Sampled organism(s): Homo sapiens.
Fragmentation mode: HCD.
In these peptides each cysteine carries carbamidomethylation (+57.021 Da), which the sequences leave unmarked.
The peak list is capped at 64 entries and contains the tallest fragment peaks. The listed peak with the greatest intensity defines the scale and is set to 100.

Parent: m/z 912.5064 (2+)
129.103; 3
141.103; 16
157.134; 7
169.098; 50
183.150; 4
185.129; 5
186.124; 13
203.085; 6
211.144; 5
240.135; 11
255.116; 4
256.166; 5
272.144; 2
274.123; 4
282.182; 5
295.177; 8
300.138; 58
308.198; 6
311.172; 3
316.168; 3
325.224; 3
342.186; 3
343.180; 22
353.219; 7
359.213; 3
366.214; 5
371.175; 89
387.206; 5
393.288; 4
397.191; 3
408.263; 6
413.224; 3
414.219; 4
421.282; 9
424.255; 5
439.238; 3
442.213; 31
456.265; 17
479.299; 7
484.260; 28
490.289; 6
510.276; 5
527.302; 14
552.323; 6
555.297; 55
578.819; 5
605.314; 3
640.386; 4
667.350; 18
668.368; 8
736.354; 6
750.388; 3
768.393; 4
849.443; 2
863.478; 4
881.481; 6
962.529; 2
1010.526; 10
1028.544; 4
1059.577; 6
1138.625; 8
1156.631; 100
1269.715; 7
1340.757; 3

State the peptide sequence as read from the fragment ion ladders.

Taking the precursor at m/z 912.5064 with its charge of 2+, we get a neutral mass of 1822.998 Da.

The y series is read from the C-terminus and starts from water plus a proton (19.018):
y(n) 490.289: +471.271 = a gap of unknown composition
y(n) 605.314: +115.025 = D
y(n) 736.354: +131.040 = M
y(n) 849.443: +113.089 = L/I
y(n) 962.529: +113.086 = L/I
y(n) 1059.577: +97.048 = P
y(n) 1156.631: +97.054 = P
y(n) 1269.715: +113.084 = L/I
y(n) 1340.757: +71.042 = A
Going from the last y ion to the whole peptide (MH+): 483.25 = a gap of unknown composition

b ions read from the N-terminal end; the starting point is a proton (1.007):
b2 185.129: +184.122 = a gap that fits A + L/I (order open)
b3 282.182: +97.053 = P
b4 353.219: +71.037 = A
b5 484.260: +131.041 = M
b6 555.297: +71.037 = A

That gives [gap 184.122]PAMALPPLLMD[gap 471.271]; these steps do not settle the rest. Mass does not tell L from I, so L stands for either.

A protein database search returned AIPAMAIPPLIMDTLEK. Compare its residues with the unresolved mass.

184.122: AI, 184.121 by calculation
471.271: TLEK, 471.269 by calculation
Calculated mass 1822.994 Da; observed 1822.998 Da.

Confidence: 0.99
Peak assignments: 129.103 y1-H2O, 157.134 a2, 185.129 b2, 274.123 internal-AMA, 282.182 b3, 300.138 internal-PAM, 308.198 internal-IPP, 316.168 internal-MAI, 325.224 a4, 353.219 b4, 371.175 internal-PAMA, 387.206 internal-AMAI, 413.224 internal-IPAM, 421.282 internal-IPPL, 456.265 a5, 484.260 b5, 490.289 y4, 527.302 a6, 552.323 internal-PPLIM, 555.297 b6, 578.819 y10++, 605.314 y5, 667.350 internal-PPLIMD, 736.354 y6, 849.443 y7, 962.529 y8, 1059.577 y9, 1138.625 y10-H2O, 1156.631 y10, 1269.715 y11, 1340.757 y12